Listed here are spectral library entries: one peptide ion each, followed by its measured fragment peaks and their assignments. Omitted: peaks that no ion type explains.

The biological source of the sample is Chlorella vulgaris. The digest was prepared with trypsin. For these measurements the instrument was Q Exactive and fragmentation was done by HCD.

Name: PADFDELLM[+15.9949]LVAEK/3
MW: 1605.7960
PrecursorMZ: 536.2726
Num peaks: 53
102.055 33 immonium E
120.081 36 immonium F
129.102 41 y1-H2O+
130.086 31 y1-NH3+
141.102 31 a2+
143.118 6 int. VA-CO
147.113 63 y1+
169.097 26 b2+
171.113 14 int. VA
173.092 7 int. AE-CO
185.164 14 int. LV-CO
201.087 14 int. AE
213.160 17 int. LV
233.131 22 int. LM[+15.9949]-CO
235.108 19 int. DF-CO
245.076 15 int. DE
258.145 38 y2-H2O+
261.126 45 int. LM[+15.9949]
263.102 18 int. DF
276.155 31 y2+
284.124 98 b3+
284.195 10 int. LVA
300.158 4 int. VAE
347.192 100 y3+
358.161 10 int. DEL
360.194 27 int. M[+15.9949]LV
374.210 21 int. LLM[+15.9949]
378.129 12 int. DFD
378.236 10 y7-CH4SO++
392.146 13 int. FDE
403.198 24 a4+
410.234 16 y7++
431.190 32 b4+
431.231 4 int. M[+15.9949]LVA
446.260 64 y4+
505.229 7 int. FDEL
528.207 31 b5-H2O+
546.220 87 b5+
559.344 84 y5+
642.381 65 y6-CH4SO+
647.268 16 a6+
657.250 21 b6-H2O+
675.262 90 b6+
706.380 91 y6+
755.463 39 y7-CH4SO+
760.351 28 a7+
770.327 12 b7-H2O+
788.345 56 b7+
819.462 38 y7+
873.432 6 a8+
883.415 6 b8-H2O+
901.430 11 b8+
1048.459 6 b9+
P(correct): 99%

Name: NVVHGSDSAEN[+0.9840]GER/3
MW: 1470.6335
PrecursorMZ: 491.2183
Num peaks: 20
102.055 100 immonium E
110.072 68 immonium H
112.087 6 immonium R-NH3
158.093 9 y1-NH3+
175.119 70 y1+
186.124 56 a2+
214.118 16 b2+
270.108 8 int. SAE-H2O
288.119 7 int. SAE
361.184 81 y3+
450.244 8 b4+
459.180 15 y4-NH3+
476.210 93 y4+
605.254 62 y5+
676.286 8 y6+
763.336 7 y7+
778.347 21 b8-H2O+
796.354 19 b8+
867.391 9 b9+
1022.408 6 y10+
P(correct): 99%

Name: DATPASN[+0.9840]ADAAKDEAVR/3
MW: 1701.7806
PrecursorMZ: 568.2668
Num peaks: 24
102.055 40 immonium E
158.092 20 y1-NH3+
159.076 86 a2+
175.119 58 y1+
187.071 100 b2+
256.129 19 int. PAS
258.107 10 int. ADA
288.120 20 b3+
371.156 21 int. PASN[+0.9840]
430.234 10 y8++
472.564 43 y14+++
474.268 11 y4+
523.266 25 y10++
589.295 39 y5+
624.296 62 y12++
659.818 57 y13++
708.343 82 y14++
717.383 28 y6+
758.864 9 y15++
788.427 35 y7+
859.452 31 y8+
1045.521 10 y10+
1247.576 9 y12+
1318.624 11 y13+
P(correct): 98%